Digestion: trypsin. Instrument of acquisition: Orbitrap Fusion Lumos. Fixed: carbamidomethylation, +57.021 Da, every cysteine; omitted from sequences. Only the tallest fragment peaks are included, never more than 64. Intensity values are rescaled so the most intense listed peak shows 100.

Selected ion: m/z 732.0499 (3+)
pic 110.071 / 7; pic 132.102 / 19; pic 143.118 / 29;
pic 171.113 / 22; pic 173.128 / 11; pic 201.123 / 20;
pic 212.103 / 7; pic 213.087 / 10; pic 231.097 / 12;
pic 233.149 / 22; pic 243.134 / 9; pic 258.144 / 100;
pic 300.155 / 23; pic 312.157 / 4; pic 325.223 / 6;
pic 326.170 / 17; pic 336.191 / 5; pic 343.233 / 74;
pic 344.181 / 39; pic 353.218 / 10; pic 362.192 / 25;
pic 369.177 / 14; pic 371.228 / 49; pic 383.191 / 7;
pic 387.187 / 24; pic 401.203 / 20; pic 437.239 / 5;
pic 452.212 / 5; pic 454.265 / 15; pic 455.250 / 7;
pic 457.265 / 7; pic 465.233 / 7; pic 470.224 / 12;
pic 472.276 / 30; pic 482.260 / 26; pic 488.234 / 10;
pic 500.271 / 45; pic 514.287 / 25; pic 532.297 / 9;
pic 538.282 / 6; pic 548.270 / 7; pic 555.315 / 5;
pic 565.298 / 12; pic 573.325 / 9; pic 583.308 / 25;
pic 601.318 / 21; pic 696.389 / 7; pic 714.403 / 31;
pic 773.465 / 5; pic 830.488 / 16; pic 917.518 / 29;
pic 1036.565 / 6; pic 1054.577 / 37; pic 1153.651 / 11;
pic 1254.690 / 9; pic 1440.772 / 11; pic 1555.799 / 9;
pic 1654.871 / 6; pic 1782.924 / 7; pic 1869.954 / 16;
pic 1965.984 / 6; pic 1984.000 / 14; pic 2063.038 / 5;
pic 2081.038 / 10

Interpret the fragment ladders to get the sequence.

Precursor: m/z 732.0499; charge: 3+; neutral mass: 2193.128 Da.

y ions: C-terminus first, starting mass water plus a proton (19.018):
y(n) 773.465: +754.447 = an unassigned stretch
y(n) 830.488: +57.023 = G
y(n) 917.518: +87.030 = S
y(n) 1054.577: +137.059 = H
y(n) 1153.651: +99.074 = V
y(n) 1254.690: +101.039 = T
y(n) 1440.772: +186.082 = W
y(n) 1555.799: +115.027 = D
y(n) 1654.871: +99.072 = V
y(n) 1782.924: +128.053 = a gap that may be Q, or A + G (this step gives no order)
y(n) 1869.954: +87.030 = S
y(n) 1984.000: +114.046 = N
y(n) 2081.038: +97.038 = P
Step from the final y ion to the whole peptide (MH+): 113.10 = L/I

What the steps support is LPNS(128.053 Da)VDWTVHSG(754.447 Da); they leave the rest open. Each L may be isoleucine.

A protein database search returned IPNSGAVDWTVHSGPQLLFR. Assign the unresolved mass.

128.053: GA, 128.059 by calculation
754.447: PQLLFR, 754.449 by calculation
Total: 2193.133 Da calculated, 2193.128 Da from the precursor.

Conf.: very high, 99%
Fragment matches: 1054.577 y9 | 917.518 y8 | 1869.954 y17 | 830.488 y7 | 1984.000 y18 | 1153.651 y10 | 1440.772 y12 | 2081.038 y19 | 1555.799 y13 | 1254.690 y11 | 1782.924 y16 | 110.071 immonium H | 1654.871 y14 | 1036.565 y9-H2O | 1965.984 y18-H2O | 2063.038 y19-H2O | 773.465 y6 | 452.212 b5-NH3